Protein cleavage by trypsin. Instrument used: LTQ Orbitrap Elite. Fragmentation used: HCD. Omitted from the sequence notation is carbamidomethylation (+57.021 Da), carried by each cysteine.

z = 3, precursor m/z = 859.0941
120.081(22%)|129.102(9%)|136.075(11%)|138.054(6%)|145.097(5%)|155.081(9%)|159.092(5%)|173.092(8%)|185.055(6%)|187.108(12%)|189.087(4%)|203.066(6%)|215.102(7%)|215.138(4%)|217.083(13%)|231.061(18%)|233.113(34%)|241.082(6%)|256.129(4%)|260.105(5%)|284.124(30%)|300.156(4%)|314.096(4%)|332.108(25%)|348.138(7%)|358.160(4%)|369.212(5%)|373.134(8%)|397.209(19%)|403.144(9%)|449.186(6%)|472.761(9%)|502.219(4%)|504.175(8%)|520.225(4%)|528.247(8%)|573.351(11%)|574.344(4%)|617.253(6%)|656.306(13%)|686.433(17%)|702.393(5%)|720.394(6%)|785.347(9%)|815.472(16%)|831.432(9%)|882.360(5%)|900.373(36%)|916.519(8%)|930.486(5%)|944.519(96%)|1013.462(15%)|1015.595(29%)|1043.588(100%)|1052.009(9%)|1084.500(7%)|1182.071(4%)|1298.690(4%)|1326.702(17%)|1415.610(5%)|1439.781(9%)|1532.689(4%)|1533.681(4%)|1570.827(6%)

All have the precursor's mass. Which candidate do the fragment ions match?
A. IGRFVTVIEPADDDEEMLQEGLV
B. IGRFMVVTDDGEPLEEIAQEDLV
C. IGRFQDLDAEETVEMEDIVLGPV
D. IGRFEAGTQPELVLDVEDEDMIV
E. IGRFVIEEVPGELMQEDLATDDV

E, that is, IGRFVIEEVPGELMQEDLATDDV. Matched fragment ions of the b and y series: 3 for A, 0 for B, 1 for C, 0 for D and 15 for E.

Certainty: near certain
Peak assignments: Imm-F at 120.081, int AT-28 at 145.097, int PG at 155.081, int AT at 173.092, int TD-28 at 189.087, int DD-28 at 203.066, y2-18 at 215.102, int TD at 217.083, int DD at 231.061, y2 at 233.113, int MQ at 260.105, int PGE at 284.124, int GEL at 300.156, int TDD-18 at 314.096, int TDD at 332.108, y3 at 348.138, int EEV at 358.160, int QED at 373.134, int PGEL at 397.209, int ATDD at 403.144, y4 at 449.186, b8(2+) at 472.761, y5-18 at 502.219, int MQED at 504.175, y5 at 520.225, int PGELM at 528.247, b5 at 573.351, int PGELMQ at 656.306, b6 at 686.433, b13(2+) at 720.394, b7 at 815.472, a8 at 916.519, b8 at 944.519, a9 at 1015.595, b9 at 1043.588, b12 at 1326.702, b13 at 1439.781, y14 at 1532.689, y14 iso1 at 1533.681, b14 at 1570.827